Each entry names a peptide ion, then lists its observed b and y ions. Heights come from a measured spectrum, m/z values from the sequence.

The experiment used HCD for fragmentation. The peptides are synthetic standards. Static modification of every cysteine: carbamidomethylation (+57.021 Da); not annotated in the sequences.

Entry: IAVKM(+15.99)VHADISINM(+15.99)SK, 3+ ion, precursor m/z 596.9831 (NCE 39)
- (185.128,100) [b2]
- (234.145,47) [y2]
- (495.223,38) [y4]
- (147.113,37) [y1]
- (695.339,31) [y6]
- (491.263,26) [b9++]
- (381.180,26) [y3]
- (566.277,18) [y10++]
- (994.487,17) [y9]
- (608.307,15) [y5]
- (923.450,14) [y8]
- (808.423,12) [y7]
- (1131.546,11) [y10]
- (591.321,10) [b11++]
- (398.231,8) [b7++]
- (559.327,7) [b5]
- (753.376,6) [y13++]
- (284.197,6) [b3]
- (658.396,5) [b6]
- (981.519,5) [b9]
- (412.292,3) [b4]
- (795.455,3) [b7]
- (1230.615,3) [y11]
- (838.429,3) [y15++]
- (433.749,2) [b8++]
- (802.910,2) [y14++]
- (547.805,2) [b10++]
- (615.811,2) [y11++]

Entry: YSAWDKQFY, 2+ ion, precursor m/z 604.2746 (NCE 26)
- (957.446,100) [y7]
- (182.081,89) [y1]
- (879.400,78) [b7]
- (886.409,75) [y6]
- (251.103,74) [b2]
- (1026.468,73) [b8]
- (700.330,62) [y5]
- (1044.479,55) [y8]
- (329.150,49) [y2]
- (585.303,17) [y4]
- (513.738,16) [b8++]
- (751.341,13) [b6]
- (623.246,12) [b5]
- (322.140,12) [b3]
- (508.219,11) [b4]
- (479.227,10) [y7++]
- (440.203,9) [b7++]
- (443.708,7) [y6++]
- (457.208,7) [y3]
- (522.743,3) [y8++]

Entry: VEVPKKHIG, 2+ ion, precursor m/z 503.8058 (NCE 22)
- (389.750,100) [y7++]
- (679.425,96) [y6]
- (229.118,74) [b2]
- (466.290,57) [b8++]
- (328.187,33) [b3]
- (778.493,24) [y7]
- (454.272,15) [y8++]
- (454.277,15) [y4]
- (340.216,11) [y6++]
- (681.429,10) [b6]
- (326.182,9) [y3]
- (189.123,8) [y2]
- (409.748,7) [b7++]
- (818.488,6) [b7]

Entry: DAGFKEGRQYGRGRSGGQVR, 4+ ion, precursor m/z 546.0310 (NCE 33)
- (665.684,100) [y18+++]
- (597.654,54) [y16+++]
- (511.942,42) [y14+++]
- (187.071,26) [b2]
- (554.956,25) [y15+++]
- (646.677,23) [y17+++]
- (244.093,21) [b3]
- (175.119,16) [y1]
- (648.299,7) [b6]
- (603.321,6) [y6]
- (669.668,6) [b19+++]
- (516.289,6) [y5]
- (689.363,6) [y19+++]
- (636.646,4) [b18+++]
- (526.934,4) [b14+++]
- (408.725,4) [y8++]
- (391.161,2) [b4]
- (431.214,2) [b8++]
- (596.818,2) [y11++]
- (683.337,2) [b12++]
- (440.901,2) [y12+++]
- (398.215,1) [y11+++]
- (274.187,1) [y2]

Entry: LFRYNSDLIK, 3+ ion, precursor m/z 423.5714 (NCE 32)
- (578.311,100) [y9++]
- (147.113,76) [y1]
- (896.426,75) [b7]
- (260.197,31) [y2]
- (1009.510,23) [b8]
- (504.777,21) [y8++]
- (373.281,20) [y3]
- (575.340,11) [y5]
- (488.308,8) [y4]
- (417.261,7) [b3]
- (694.367,7) [b5]
- (580.324,6) [b4]
- (448.717,5) [b7++]
- (852.446,4) [y7]
- (689.383,3) [y6]
- (261.160,2) [b2]
- (209.134,1) [b3++]
- (781.399,1) [b6]
- (347.687,1) [b5++]
- (391.203,1) [b6++]
- (561.801,1) [b9++]
- (187.144,1) [y3++]
- (290.666,1) [b4++]

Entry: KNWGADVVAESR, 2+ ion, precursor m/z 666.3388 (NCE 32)
- (903.453,100) [y9]
- (1089.532,93) [y10]
- (1203.575,68) [y11]
- (660.367,50) [y6]
- (262.151,49) [y2]
- (775.394,31) [y7]
- (561.299,27) [y5]
- (846.432,26) [y8]
- (243.145,21) [b2]
- (462.231,20) [y4]
- (429.224,13) [b3]
- (175.119,10) [y1]
- (672.310,8) [b6]
- (391.194,6) [y3]
- (557.283,5) [b5]
- (771.378,4) [b7]
- (1070.526,4) [b10]
- (486.246,3) [b4]
- (870.447,3) [b8]
- (941.484,2) [b9]
- (545.270,2) [y10++]
- (602.291,2) [y11++]
- (1157.559,1) [b11]
- (471.246,1) [b9++]

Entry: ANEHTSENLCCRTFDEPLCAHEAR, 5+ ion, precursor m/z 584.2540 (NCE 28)
- (641.275,100) [y15+++]
- (477.235,60) [y8++]
- (587.931,42) [y14+++]
- (883.354,28) [b8]
- (743.325,24) [y6]
- (678.970,24) [y16+++]
- (583.295,17) [y5]
- (716.984,17) [y17+++]
- (512.258,13) [y4]
- (372.166,12) [y6++]
- (769.311,11) [b7]
- (186.087,11) [b2]
- (498.723,9) [b9++]
- (442.181,9) [b8++]
- (246.156,9) [y2]
- (318.492,9) [y8+++]
- (599.269,8) [y10++]
- (856.409,8) [y7]
- (953.462,7) [y8]
- (428.708,7) [y7++]
- (375.199,6) [y3]
- (541.756,4) [y9++]
- (256.632,4) [y4++]
- (175.119,4) [y1]
- (292.151,3) [y5++]

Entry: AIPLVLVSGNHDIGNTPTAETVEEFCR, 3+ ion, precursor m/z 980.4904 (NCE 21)
- (669.803,100) [y11++]
- (1338.599,63) [y11]
- (801.436,56) [b16++]
- (740.303,44) [y5]
- (940.419,30) [y7]
- (1069.462,28) [y8]
- (494.334,27) [b5]
- (839.372,23) [y6]
- (1601.865,22) [b16]
- (185.128,20) [b2]
- (482.218,20) [y3]
- (611.261,20) [y4]
- (1329.753,19) [b13]
- (1140.499,19) [y9]
- (706.486,17) [b7]
- (1117.493,17) [y20++]
- (607.418,17) [b6]
- (1073.977,16) [y19++]
- (720.327,15) [y12++]
- (175.119,15) [y1]
- (1223.569,13) [y22++]
- (805.859,12) [y14++]
- (335.150,12) [y2]
- (1000.526,11) [b20++]
- (750.912,11) [b15++]
- (282.181,9) [b3]
- (793.518,9) [b8]
- (395.265,9) [b4]
- (1500.817,8) [b15]
- (1167.027,7) [y21++]
- (1273.103,7) [y23++]
- (1610.712,5) [y14]
- (1378.171,5) [y25++]
- (777.349,5) [y13++]

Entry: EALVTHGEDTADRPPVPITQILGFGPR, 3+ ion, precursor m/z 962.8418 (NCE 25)
- (1118.590,100) [y21++]
- (1237.643,80) [y23++]
- (1187.119,62) [y22++]
- (314.171,45) [b3]
- (968.044,42) [y18++]
- (824.488,40) [y15++]
- (844.916,23) [b16++]
- (952.437,22) [b9]
- (651.346,19) [b6]
- (1025.558,17) [y19++]
- (1287.177,15) [y24++]
- (698.329,15) [b13++]
- (413.239,14) [b4]
- (201.087,14) [b2]
- (514.287,14) [b5]
- (1090.079,13) [y20++]
- (1198.694,13) [y11]
- (1239.549,10) [b12]
- (599.851,10) [y11++]
- (746.438,8) [y14++]
- (708.367,8) [b7]
- (837.410,8) [b8]
- (917.520,8) [y17++]
- (175.119,4) [y1]

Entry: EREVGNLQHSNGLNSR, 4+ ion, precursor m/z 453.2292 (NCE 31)
- (376.194,100) [y3]
- (661.316,43) [b12++]
- (685.326,23) [b6]
- (415.194,22) [b3]
- (747.374,19) [y7]
- (571.283,17) [b5]
- (262.151,16) [y2]
- (175.119,14) [y1]
- (442.720,12) [y8++]
- (884.433,11) [y8]
- (926.469,11) [b8]
- (514.262,9) [b4]
- (632.805,8) [b11++]
- (563.292,8) [y10++]
- (546.299,8) [y5]
- (660.342,6) [y6]
- (575.784,6) [b10++]
- (286.145,6) [b5++]
- (286.151,6) [b2]
- (648.824,5) [y12++]
- (620.313,5) [y11++]
- (489.278,5) [y4]
- (798.410,4) [b7]
- (532.268,4) [b9++]
- (399.709,2) [b7++]
- (506.750,1) [y9++]

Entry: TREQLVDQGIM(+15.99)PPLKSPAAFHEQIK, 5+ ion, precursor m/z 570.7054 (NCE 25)
- (628.341,100) [b5]
- (628.343,100) [y11++]
- (627.341,57) [y17+++]
- (708.370,49) [y19+++]
- (515.257,34) [b4]
- (781.938,31) [y14++]
- (570.640,28) [y15+++]
- (727.410,20) [b6]
- (314.674,18) [b5++]
- (940.509,17) [y17++]
- (670.028,17) [y18+++]
- (364.208,13) [b6++]
- (855.456,12) [y15++]
- (608.334,7) [y16+++]
- (421.722,7) [b7++]
- (521.628,6) [y14+++]
- (315.171,6) [y8+++]
- (842.437,5) [b7]
- (258.132,5) [b4++]
- (520.780,4) [y9++]
- (741.393,4) [y20+++]
- (564.296,3) [y10++]
- (654.357,3) [y5]
- (733.412,3) [y13++]
- (387.199,2) [b3]
- (801.425,2) [y6]
- (911.998,2) [y16++]
- (147.113,2) [y1]
- (327.682,2) [y5++]
- (1040.552,2) [y9]
- (436.735,2) [y7++]
- (514.262,2) [b9++]
- (485.751,2) [b8++]
- (872.462,1) [y7]
- (401.216,1) [y6++]
- (517.298,1) [y4]
- (258.156,1) [b2]
- (388.255,1) [y3]
- (1127.584,1) [y10]
- (943.500,1) [y8]
- (260.197,1) [y2]
- (489.277,1) [y13+++]